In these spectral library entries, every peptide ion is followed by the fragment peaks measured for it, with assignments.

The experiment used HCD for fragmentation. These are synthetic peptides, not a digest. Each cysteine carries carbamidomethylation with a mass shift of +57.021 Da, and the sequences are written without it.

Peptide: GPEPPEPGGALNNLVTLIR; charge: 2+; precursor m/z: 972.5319
- 116.07 : 50
- 126.06 : 65
- 127.09 : 215 = a2
- 155.08 : 267 = b2
- 167.12 : 40 = PP-CO internal
- 175.12 : 174 = y1
- 181.10 : 40
- 195.11 : 146 = PP internal
- 199.11 : 146 = PE-CO internal
- 209.09 : 78 = PE-H2O internal
- 212.10 : 49 = PGG internal
- 212.14 : 71
- 227.10 : 399 = PE internal
- 248.10 : 51
- 255.15 : 28
- 256.13 : 43 = a3
- 266.11 : 141 = b3-H2O
- 271.18 : 41 = y2-NH3
- 283.14 : 97 = PGGA internal
- 284.12 : 137 = b3
- 288.20 : 62 = y2
- 296.16 : 131
- 306.15 : 69 = PEP-H2O internal
- 323.13 : 49
- 324.16 : 626 = PEP internal
- 368.23 : 28
- 381.18 : 77 = b4
- 394.17 : 59
- 396.23 : 55 = PGGAL internal
- 401.29 : 63 = y3
- 478.23 : 41 = b5
- 493.24 : 35
- 502.34 : 165 = y4
- 579.28 : 120 = a6
- 601.40 : 101 = y5
- 606.29 : 29
- 607.28 : 162 = b6
- 624.31 : 32
- 660.89 : 39 = y13-NH3(2+)
- 669.40 : 379 = y13(2+)
- 714.49 : 76 = y6
- 720.37 : 34
- 737.39 : 43
- 782.45 : 41 = y15(2+)
- 782.95 : 50 = y15(2+) iso1
- 822.46 : 44 = y16-NH3(2+)
- 828.53 : 88 = y7
- 830.97 : 744 = y16(2+)
- 831.47 : 914 = y16(2+) iso1
- 836.46 : 35
- 925.55 : 30 = y8-NH3
- 942.57 : 161 = y8
- 947.46 : 28
- 1055.66 : 119 = y9
- 1126.69 : 57 = y10
- 1183.71 : 78 = y11
- 1240.74 : 108 = y12
- 1320.77 : 63 = y13-NH3
- 1337.79 : 1000 = y13
- 1448.82 : 29 = y14-H2O
- 1449.83 : 29 = y14-H2O iso1
- 1466.83 : 90 = y14
- 1563.89 : 236 = y15
- 1660.94 : 68 = y16
Match confidence: 0.99

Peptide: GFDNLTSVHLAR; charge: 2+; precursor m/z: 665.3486
- 110.07 : 54 = Imm-H
- 120.08 : 128 = Imm-F
- 129.10 : 41
- 136.08 : 32
- 147.11 : 32
- 173.09 : 26
- 175.12 : 109 = y1
- 177.10 : 317 = a2
- 197.13 : 39
- 199.11 : 44
- 200.14 : 48
- 205.10 : 167 = b2
- 227.10 : 43
- 230.08 : 117 = DN internal
- 243.13 : 26
- 245.16 : 24
- 246.16 : 119 = y2
- 251.15 : 26 = HL internal
- 263.10 : 33 = FD internal
- 273.16 : 25
- 320.12 : 125 = b3
- 359.24 : 135 = y3
- 377.15 : 28 = FDN internal
- 383.16 : 43
- 388.19 : 27
- 389.14 : 94
- 392.22 : 33 = y7(2+)
- 417.14 : 34 = b4-NH3
- 434.17 : 86 = b4
- 496.30 : 336 = y4
- 497.29 : 32
- 501.24 : 39
- 502.23 : 136
- 505.79 : 58 = y9(2+)
- 512.21 : 31
- 519.26 : 62 = a5
- 530.22 : 44 = b5-NH3
- 547.25 : 69 = b5
- 554.79 : 46 = y10-NH3(2+)
- 563.31 : 82 = y10(2+)
- 595.37 : 143 = y5
- 631.27 : 54 = b6-NH3
- 636.85 : 88
- 642.31 : 33
- 647.83 : 61
- 656.35 : 44 = prec-H2O(2+)
- 656.84 : 140 = prec-NH3(2+)
- 682.40 : 445 = y6
- 739.41 : 39
- 765.43 : 32
- 783.45 : 1000 = y7
- 793.44 : 27
- 878.54 : 25
- 890.47 : 33
- 896.34 : 26
- 896.53 : 195 = y8
- 906.53 : 27
- 946.47 : 31
- 971.46 : 48 = b9
- 993.55 : 26 = y9-NH3
- 1010.56 : 115
- 1103.57 : 27
- 1108.57 : 47 = y10-NH3
- 1125.61 : 191 = y10
Match confidence: 0.99